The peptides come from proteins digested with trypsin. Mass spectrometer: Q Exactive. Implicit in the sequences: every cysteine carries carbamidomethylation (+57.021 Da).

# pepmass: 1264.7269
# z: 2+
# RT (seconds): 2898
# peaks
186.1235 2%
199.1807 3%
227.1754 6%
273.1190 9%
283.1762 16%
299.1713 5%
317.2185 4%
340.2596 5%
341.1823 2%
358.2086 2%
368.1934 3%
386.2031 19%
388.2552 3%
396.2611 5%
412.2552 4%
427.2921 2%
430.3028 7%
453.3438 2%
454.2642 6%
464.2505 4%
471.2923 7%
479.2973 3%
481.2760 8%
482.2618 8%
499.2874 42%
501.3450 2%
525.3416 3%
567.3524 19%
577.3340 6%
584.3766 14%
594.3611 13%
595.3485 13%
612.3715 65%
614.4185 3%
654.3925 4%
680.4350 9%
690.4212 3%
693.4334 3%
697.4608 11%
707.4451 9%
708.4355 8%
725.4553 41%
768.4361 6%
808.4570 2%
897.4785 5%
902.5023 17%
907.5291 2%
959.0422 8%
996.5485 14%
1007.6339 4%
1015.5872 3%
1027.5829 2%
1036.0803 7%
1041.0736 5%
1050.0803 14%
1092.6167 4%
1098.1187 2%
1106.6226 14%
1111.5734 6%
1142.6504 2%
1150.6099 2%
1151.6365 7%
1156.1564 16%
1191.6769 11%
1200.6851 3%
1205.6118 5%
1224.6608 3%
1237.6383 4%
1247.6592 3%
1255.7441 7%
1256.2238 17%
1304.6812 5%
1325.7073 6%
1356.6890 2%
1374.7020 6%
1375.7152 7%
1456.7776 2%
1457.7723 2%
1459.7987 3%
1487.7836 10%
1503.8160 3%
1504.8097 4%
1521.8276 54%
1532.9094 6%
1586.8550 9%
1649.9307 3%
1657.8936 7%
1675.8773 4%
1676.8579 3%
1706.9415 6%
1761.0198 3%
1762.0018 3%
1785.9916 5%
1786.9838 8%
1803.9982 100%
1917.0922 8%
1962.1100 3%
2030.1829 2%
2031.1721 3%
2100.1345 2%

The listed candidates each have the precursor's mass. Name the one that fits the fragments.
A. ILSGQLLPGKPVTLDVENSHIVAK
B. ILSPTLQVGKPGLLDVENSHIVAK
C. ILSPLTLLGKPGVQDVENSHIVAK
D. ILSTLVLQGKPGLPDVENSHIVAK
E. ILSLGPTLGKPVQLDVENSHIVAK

A fits best. b and y ions with a match: 30 for A, 18 for B, 17 for C, 17 for D and 19 for E.

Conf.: 0.99
Ion assignments: 186.1235 is int. GK; 199.1807 is a2; 227.1754 is b2; 273.1190 is int. SGQ; 283.1762 is int. PGK; 299.1713 is int. GQL; 317.2185 is y3; 386.2031 is int. LSGQ; 396.2611 is int. LPGK; 412.2552 is int. GQLL; 430.3028 is y4; 471.2923 is a5; 479.2973 is int. PGKPV; 481.2760 is b5-18; 482.2618 is b5-17; 499.2874 is b5; 584.3766 is a6; 594.3611 is b6-18; 595.3485 is b6-17; 612.3715 is b6; 654.3925 is y6; 697.4608 is a7; 707.4451 is b7-18; 708.4355 is b7-17; 725.4553 is b7; 768.4361 is y7; 897.4785 is y8; 902.5023 is y17(2+); 959.0422 is y18(2+); 996.5485 is y9; 1007.6339 is b10; 1015.5872 is y19(2+); 1041.0736 is b20-18(2+); 1050.0803 is b20(2+); 1106.6226 is b21(2+); 1111.5734 is y10; 1151.6365 is y22(2+); 1156.1564 is b22(2+); 1191.6769 is b23(2+); 1224.6608 is y11; 1256.2238 is prec-17(2+); 1325.7073 is y12; 1503.8160 is y14-18; 1504.8097 is y14-17; 1521.8276 is y14; 1532.9094 is b15; 1649.9307 is y15; 1706.9415 is y16; 1761.0198 is b17; 1762.0018 is b17 iso1; 1785.9916 is y17-18; 1786.9838 is y17-17; 1803.9982 is y17; 1917.0922 is y18; 2030.1829 is y19; 2031.1721 is y19 iso1